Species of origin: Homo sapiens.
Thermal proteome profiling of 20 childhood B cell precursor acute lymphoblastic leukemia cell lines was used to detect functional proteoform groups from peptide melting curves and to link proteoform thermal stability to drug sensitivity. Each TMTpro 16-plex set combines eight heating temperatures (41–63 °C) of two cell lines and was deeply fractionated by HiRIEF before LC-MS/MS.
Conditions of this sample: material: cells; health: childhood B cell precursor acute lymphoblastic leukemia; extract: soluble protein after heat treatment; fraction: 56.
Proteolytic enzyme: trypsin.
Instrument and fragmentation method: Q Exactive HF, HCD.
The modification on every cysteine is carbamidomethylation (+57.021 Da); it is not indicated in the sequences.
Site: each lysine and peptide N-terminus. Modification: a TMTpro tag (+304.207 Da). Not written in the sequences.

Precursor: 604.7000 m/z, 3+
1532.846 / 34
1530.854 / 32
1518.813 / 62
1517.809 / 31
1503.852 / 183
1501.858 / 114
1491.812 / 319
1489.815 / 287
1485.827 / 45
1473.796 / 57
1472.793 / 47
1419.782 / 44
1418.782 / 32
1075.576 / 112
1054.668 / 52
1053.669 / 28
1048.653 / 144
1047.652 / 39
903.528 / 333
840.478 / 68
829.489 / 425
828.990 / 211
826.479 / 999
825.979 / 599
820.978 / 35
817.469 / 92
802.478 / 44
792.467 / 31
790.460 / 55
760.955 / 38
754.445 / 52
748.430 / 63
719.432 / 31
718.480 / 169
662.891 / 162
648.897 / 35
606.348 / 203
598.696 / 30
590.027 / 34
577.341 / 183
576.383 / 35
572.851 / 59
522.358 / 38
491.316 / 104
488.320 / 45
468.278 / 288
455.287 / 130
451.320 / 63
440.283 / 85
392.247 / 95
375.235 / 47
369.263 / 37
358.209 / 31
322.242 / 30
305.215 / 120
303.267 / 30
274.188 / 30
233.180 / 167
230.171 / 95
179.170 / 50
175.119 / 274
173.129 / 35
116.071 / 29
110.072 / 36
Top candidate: KGDTSNIITVR (99%)
Formula: C66[13C]14H140N18[15N]4O24
Monoisotopic mass: 1811.0762 Da
Error: +1.1 ppm
Bonds covered: 8 of 10
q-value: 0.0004
Identified fragments: 903.53 y8, 175.12 y1, 606.35 b6^2+, 662.89 b7^2+, 455.29 b3^2+, 305.22 tag ion, 1075.58 y10, 375.24 y3, 488.32 y4, 802.48 y7, 760.96 b9-H2O^2+, 369.26 b1^2+, 719.43 b8^2+, 358.21 y3-NH3, 274.19 y2, 598.70 precursor-H2O^3+